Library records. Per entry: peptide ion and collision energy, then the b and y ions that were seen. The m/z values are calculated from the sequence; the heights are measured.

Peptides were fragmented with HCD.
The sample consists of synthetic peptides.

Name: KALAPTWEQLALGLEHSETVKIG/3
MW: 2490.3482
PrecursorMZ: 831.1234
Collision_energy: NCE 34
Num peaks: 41
189.1234 34 y2
200.1394 13 b2
313.2234 24 b3
317.2183 41 y3
384.2605 100 b4
384.7238 2 b7^2
416.2867 4 y4
435.7376 8 y8^2
449.2451 11 b8^2
481.3133 3 b5
513.2744 13 b9^2
517.3344 4 y5
569.8164 13 b10^2
582.3610 12 b6
605.3350 6 b11^2
641.8537 2 y12^2
646.3770 3 y6
690.3877 3 b13^2
733.4091 7 y7
768.4403 18 b7
870.4680 11 y8
879.9805 4 b16^2
897.4828 13 b8
923.4965 4 b17^2
955.5045 3 y17^2
988.0178 7 b18^2
999.5106 6 y9
1025.5415 24 b9
1038.5416 13 b19^2
1054.5548 9 y19^2
1088.0758 7 b20^2
1090.0734 2 y20^2
1112.5946 3 y10
1138.6255 6 b10
1152.1233 2 b21^2
1169.6161 15 y11
1209.6626 9 b11
1282.7002 7 y12
1322.7467 2 b12
1353.7373 5 y13
1379.7682 2 b13

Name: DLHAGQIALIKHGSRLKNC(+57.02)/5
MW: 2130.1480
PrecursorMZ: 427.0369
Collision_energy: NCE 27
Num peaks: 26
179.0485 34 y1
229.1183 2 b2
293.0914 6 y2
311.6508 4 b6^2
324.4995 6 y8^3
366.1772 19 b3
367.1978 7 y9^3
404.8925 17 y10^3
417.7162 13 y7^2
437.2143 10 b4
442.5872 32 y11^3
460.2534 5 b9^2
466.2662 100 y12^3
486.2456 79 y8^2
494.2358 16 b5
503.9609 14 y13^3
534.2704 3 y4
550.2931 40 y9^2
606.8351 41 y10^2
622.2944 44 b6
663.3771 17 y11^2
698.8957 16 y12^2
735.3784 5 b7
777.4036 3 y6
834.4250 13 y7
971.4839 10 y8

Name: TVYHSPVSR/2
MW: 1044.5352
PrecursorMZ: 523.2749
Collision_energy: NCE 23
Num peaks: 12
175.1190 10 y1
201.1234 18 b2
341.6852 22 y6^2
364.1867 6 b3
423.2169 100 y7^2
458.2722 12 y4
472.7511 6 y8^2
501.2456 22 b4
545.3042 37 y5
588.2776 9 b5
682.3631 28 y6
845.4265 33 y7

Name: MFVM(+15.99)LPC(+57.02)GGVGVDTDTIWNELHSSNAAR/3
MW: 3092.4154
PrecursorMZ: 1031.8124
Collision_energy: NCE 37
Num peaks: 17
175.1190 35 y1
246.1561 8 y2
279.1162 100 b2
317.1932 9 y3
378.1846 87 b3
431.2361 8 y4
518.2681 23 y5
525.2200 43 b4
605.3002 90 y6
742.3591 81 y7
855.4431 53 y8
984.4857 25 y9
1098.5287 45 y10
1284.6080 73 y11
1397.6920 15 y12
1498.7397 15 y13
1613.7666 6 y14

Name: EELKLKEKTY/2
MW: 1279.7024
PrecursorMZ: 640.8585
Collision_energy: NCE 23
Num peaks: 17
182.0812 15 y1
259.0925 23 b2
283.1288 41 y2
372.1765 11 b3
411.2238 14 y3
499.7977 29 b8^2
511.8159 47 y8^2
540.2664 9 y4
550.3215 100 b9^2
576.3372 14 y9^2
613.3555 14 b5
668.3614 19 y5
781.4454 32 y6
870.4931 11 b7
909.5404 18 y7
998.5881 35 b8
1022.6245 11 y8

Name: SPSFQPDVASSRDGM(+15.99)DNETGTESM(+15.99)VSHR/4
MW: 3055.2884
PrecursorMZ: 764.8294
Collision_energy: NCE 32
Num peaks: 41
175.1190 37 y1
185.0921 100 b2
249.6428 4 y4^2
272.1241 48 b3
312.1779 9 y2
323.1605 4 y5^2
366.6765 25 y6^2
399.2099 64 y3
419.1925 28 b4
431.1978 11 y7^2
481.7216 11 y8^2
498.2783 40 y4
510.2324 24 y9^2
547.2511 76 b5
560.7562 20 y10^2
630.3044 3 b12^2
645.3137 20 y5
682.2990 8 y12^2
716.3286 3 b14^2
732.3458 56 y6
733.6394 7 y20^3
739.8124 5 y13^2
759.3308 18 b7
766.6622 6 y21^3
805.0045 5 y22^3
837.3555 57 y23^3
847.3597 14 b16^2
858.3992 13 b8
861.3883 33 y7
904.3812 10 b17^2
929.4363 4 b9
962.4360 19 y8
968.9025 6 b18^2
1019.4575 46 y9
1064.4369 11 y19^2
1099.9554 15 y20^2
1103.5004 5 b11
1120.5051 23 y10
1149.4897 5 y21^2
1207.0032 5 y22^2
1255.5295 21 y23^2

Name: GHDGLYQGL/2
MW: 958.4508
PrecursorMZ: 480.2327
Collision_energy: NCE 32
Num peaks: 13
132.1019 67 y1
189.1234 71 y2
195.0876 20 b2
310.1146 20 b3
317.1819 4 y3
322.1454 7 b6^2
367.1360 27 b4
386.1747 2 b7^2
414.6854 3 b8^2
480.2201 100 b5
643.2834 67 b6
771.3420 21 b7
828.3635 14 b8

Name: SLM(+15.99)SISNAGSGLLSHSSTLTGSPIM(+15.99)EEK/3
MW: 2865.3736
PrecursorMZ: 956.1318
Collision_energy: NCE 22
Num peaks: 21
201.1234 13 b2
348.1588 12 b3
435.1908 16 b4
548.2748 18 b5
635.3069 6 b6
762.3702 11 y6
810.3827 7 y15^2
820.3869 9 b8
823.3961 7 b17^2
849.4022 9 y7
906.4237 21 y8
995.4935 10 y19^2
1007.4714 11 y9
1024.0043 28 y20^2
1059.5228 12 y21^2
1116.5443 23 y22^2
1120.5554 6 y10
1160.0603 100 y23^2
1216.6023 8 y24^2
1260.1183 32 y25^2
1334.6620 10 b14

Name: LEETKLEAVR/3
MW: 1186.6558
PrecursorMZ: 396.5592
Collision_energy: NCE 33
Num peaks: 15
175.1190 33 y1
243.1339 14 b2
274.1874 8 y2
294.1792 1 y5^2
345.2245 34 y3
358.2267 18 y6^2
372.1765 1 b3
408.7505 15 y7^2
473.2718 5 y8^2
474.2671 70 y4
537.7931 11 y9^2
587.3511 100 y5
601.3192 2 b5
715.4461 24 y6
816.4938 17 y7

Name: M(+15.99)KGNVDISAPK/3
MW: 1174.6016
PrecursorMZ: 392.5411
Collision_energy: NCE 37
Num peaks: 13
147.1128 20 y1
167.0832 1 b3^2
224.1047 1 b4^2
244.1656 100 y2
276.1376 9 b2
315.2027 14 y3
333.1591 5 b3
402.2347 25 y4
447.2020 20 b4
515.3188 7 y5
546.2704 5 b5
630.3457 5 y6
661.2974 9 b6